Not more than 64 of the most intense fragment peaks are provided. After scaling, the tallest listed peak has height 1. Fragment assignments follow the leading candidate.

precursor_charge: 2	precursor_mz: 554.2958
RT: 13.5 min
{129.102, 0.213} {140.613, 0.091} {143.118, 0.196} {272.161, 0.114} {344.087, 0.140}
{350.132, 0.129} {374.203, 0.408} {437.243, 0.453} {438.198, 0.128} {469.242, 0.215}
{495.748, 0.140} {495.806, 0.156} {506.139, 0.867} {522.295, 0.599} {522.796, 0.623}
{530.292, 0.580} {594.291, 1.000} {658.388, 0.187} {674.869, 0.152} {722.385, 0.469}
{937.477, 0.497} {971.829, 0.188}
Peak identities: 438.20 y4, 594.29 y6 +GV, 722.39 y7 +K, 937.48 y9 +TN, 469.24 y9++, 272.16 b3 +GLT, 129.10 y1-H2O, 374.20 y4-CH4SO, 530.29 y6-CH4SO, 658.39 y7-CH4SO, 437.24 y9-CH4SO++, 143.12 a2, 522.30 precursor-CH4SO++, 522.80 precursor-CH4SO++ 13C
Candidate: GLTNKGVGSM(ox)K - near certain
Modifications: oxidation on M10 | Molecular formula: C45H82N14O16S | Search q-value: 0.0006 | Source protein: Ribosomal protein L15 (SS50377_12440, V6M2H6) | Organism: Spironucleus salmonicida | Precursor neutral mass: 1106.577 Da | Order taken from the database: G1-L2, G6-V7, G8-K11

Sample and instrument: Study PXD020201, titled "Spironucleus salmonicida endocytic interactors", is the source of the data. Sampled organism(s): Spironucleus salmonicida. Native anti-HA co-immunoprecipitation from wild-type and HA-CHC transgenic S. salmonicida trophozoites without cross-linking; SDS-PAGE, Instant blue staining, in-gel trypsin digestion; label-free LC-MS/MS on Orbitrap Fusion Lumos; Scaffold spectral-count filtering. Recorded for this sample: extract: native anti-HA co-immunoprecipitation eluate. Digested with trypsin. Acquired on Orbitrap Fusion Lumos.